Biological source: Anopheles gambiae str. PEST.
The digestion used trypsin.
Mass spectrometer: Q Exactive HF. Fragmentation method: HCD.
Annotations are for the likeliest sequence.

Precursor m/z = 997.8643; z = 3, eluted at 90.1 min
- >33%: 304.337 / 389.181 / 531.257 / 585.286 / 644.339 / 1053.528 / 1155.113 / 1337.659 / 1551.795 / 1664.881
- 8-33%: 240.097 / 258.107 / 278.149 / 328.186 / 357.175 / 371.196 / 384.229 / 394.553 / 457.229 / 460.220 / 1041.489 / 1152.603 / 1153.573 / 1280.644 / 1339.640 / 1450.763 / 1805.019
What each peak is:
240.097,internal EQ-H2O
258.107,internal EQ
328.186,b3
357.175,internal EQV
389.181,internal PYQ
457.229,b4
460.220,internal PYQA
531.257,internal PYQAA
585.286,b5
644.339,internal PYQAAI
1053.528,y10
1152.603,y11
1280.644,y12
1337.659,y13
1450.763,y14
1551.795,y15
1664.881,y16
Peptide candidates:
1) VDIEQVPYQAAILTLGQVHC[Carbamidomethyl]GGSIIGPR, 90%
Modifications: carbamidomethylation on C20
Calculated monoisotopic mass: 2990.5648 Da
Precursor mass error: +2.1 ppm
Source protein: trypsin (3291691, Q5TQD6)
Residues: 45-72
Taxon: Anopheles gambiae
Observed mass: 2990.571 Da
Order taken from the database: V1-I3, V6-I12, H19-R28